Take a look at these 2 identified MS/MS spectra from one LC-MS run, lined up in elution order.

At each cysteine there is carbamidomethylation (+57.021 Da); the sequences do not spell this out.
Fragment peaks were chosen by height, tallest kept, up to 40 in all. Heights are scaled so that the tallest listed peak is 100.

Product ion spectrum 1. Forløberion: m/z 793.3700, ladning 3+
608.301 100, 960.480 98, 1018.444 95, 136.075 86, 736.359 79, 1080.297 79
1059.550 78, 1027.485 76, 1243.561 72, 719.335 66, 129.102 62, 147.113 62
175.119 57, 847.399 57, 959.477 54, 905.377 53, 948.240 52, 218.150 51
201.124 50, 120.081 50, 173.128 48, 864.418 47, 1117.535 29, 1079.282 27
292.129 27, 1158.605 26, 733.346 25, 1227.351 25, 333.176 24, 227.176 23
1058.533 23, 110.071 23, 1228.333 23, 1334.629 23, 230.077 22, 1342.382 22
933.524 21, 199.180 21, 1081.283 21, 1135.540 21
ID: EAENNIHDLVSEYQQFQDAK
ID confidence: probable, 90%
Next best: n/a
Monoisotopic mass: 2377.0822 Da
Matched intensity: 59%
Residues the ladder does not order: E1-V10, S11-E12, F16-Q17
Peak assignments:
- 147.113: y1+
- 218.150: y2+
- 333.176: y3+
- 608.301: y5+
- 736.359: y6+
- 864.418: y7+
- 1027.485: y8+
- 1243.561: y10+
- 1135.540: b10+
- 129.102: y1-H2O+
- 201.124: y2-NH3+
- 719.335: y6-NH3+
- 847.399: y7-NH3+
- 905.377: b8-H2O+
- 1018.444: b9-H2O+
- 1117.535: b10-H2O+
- 292.129: int. YQ
- 110.071: imm. H
- 120.081: imm. F
- 136.075: imm. Y

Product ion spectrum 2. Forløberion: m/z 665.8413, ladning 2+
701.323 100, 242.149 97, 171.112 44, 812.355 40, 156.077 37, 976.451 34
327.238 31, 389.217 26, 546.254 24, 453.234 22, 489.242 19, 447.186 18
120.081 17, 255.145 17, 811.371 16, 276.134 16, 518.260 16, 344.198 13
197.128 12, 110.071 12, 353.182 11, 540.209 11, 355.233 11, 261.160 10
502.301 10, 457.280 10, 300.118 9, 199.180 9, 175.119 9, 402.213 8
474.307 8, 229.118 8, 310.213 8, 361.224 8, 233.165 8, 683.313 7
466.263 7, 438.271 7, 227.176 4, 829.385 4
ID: LGALFQPDSFVH
ID confidence: confident, 99%
Next best: n/a
Monoisotopic mass: 1329.6717 Da
Matched intensity: 80%
Residues the ladder does not order: L1-G2, P7-D8
Peak assignments:
- 156.077: y1+
- 255.145: y2+
- 402.213: y3+
- 489.242: y4+
- 701.323: y6+
- 829.385: y7+
- 976.451: y8+
- 171.112: b2+
- 242.149: b3+
- 355.233: b4+
- 502.301: b5+
- 683.313: y6-H2O+
- 811.371: y7-H2O+
- 812.355: y7-NH3+
- 327.238: a4+
- 474.307: a5+
- 233.165: int. LF-CO
- 261.160: int. LF
- 276.134: int. FQ
- 300.118: int. PDS
- 389.217: int. LFQ
- 447.186: int. PDSF
- 546.254: int. PDSFV
- 110.071: imm. H
- 120.081: imm. F

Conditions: Sample source (organism): Homo sapiens. Fragmentation used: HCD.